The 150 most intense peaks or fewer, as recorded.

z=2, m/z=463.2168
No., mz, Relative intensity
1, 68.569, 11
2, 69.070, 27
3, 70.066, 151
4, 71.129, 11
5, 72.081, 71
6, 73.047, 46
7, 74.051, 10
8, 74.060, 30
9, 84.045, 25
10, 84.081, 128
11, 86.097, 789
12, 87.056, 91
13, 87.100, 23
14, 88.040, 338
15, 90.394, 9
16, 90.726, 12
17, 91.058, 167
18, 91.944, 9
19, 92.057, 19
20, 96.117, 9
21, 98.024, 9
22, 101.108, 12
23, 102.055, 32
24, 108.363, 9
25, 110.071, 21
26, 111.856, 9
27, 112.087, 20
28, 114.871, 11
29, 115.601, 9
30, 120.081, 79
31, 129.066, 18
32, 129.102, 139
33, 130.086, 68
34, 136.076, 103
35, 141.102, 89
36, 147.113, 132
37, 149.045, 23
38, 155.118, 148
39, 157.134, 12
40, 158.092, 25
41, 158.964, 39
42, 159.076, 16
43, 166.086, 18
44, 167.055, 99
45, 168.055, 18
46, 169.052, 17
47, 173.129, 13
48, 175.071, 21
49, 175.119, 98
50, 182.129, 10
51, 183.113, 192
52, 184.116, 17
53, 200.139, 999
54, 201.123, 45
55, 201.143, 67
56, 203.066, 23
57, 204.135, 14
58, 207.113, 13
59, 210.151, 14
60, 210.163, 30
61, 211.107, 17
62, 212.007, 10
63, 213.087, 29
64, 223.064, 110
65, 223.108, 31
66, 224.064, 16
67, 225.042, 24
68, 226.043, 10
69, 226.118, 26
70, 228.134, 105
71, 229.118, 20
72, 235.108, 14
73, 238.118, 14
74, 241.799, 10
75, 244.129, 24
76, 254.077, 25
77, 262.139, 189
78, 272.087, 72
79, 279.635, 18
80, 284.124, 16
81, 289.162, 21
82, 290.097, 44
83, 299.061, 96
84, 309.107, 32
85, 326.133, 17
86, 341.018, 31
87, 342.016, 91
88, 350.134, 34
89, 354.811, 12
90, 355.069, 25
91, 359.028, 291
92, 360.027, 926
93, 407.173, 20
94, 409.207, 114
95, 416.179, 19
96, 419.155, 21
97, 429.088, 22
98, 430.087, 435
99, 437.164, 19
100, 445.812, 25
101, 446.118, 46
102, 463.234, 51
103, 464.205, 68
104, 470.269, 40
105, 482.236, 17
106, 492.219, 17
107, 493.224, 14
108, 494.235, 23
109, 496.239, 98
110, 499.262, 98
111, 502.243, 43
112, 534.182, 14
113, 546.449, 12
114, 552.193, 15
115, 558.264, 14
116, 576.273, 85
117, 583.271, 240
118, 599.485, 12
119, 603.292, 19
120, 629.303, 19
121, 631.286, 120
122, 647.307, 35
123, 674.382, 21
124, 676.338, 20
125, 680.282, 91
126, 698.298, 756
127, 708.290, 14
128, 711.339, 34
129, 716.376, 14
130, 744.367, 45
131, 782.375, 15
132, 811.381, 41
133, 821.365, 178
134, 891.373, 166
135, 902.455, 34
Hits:
1. NIDSSFDK, confident, 99%
PTMs: none | Chemical formula: C39H60N10O16 | Theoretical neutral mass: 924.4189 Da | Mass error: +0.2 ppm | Intensity explained: 46% | Bonds covered: 7 of 7 | Protein match: Uncharacterized protein (NVIE_018270, A0A060HSE2) | Taxon: Nitrososphaera viennensis | Order taken from the database: none
Annotation: 147.113 y1, 262.139 y2, 409.207 y3, 496.239 y4, 583.271 y5, 698.298 y6, 811.381 y7, 228.134 b2, 129.102 y1-H2O, 130.086 y1-NH3, 244.129 y2-H2O, 680.282 y6-H2O, 211.107 b2-NH3, 326.133 b3-NH3, 87.056 a1, 200.139 a2, 272.087 int. DSS-H2O, 290.097 int. DSS, 350.134 int. SFD, 437.164 int. DSSF, 84.081 K-NH3 immonium, 86.097 L/I immonium, 88.040 D immonium, 101.108 K immonium, 120.081 F immonium, 87.100 L/I immonium isotope, 201.143 a2 isotope

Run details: Sample from Nitrososphaera viennensis EN76. The protein sample was treated with trypsin for digestion. Mass spectrometer used: Q Exactive HF. Fragments with a clear isotope pattern were recalculated as singly charged ions.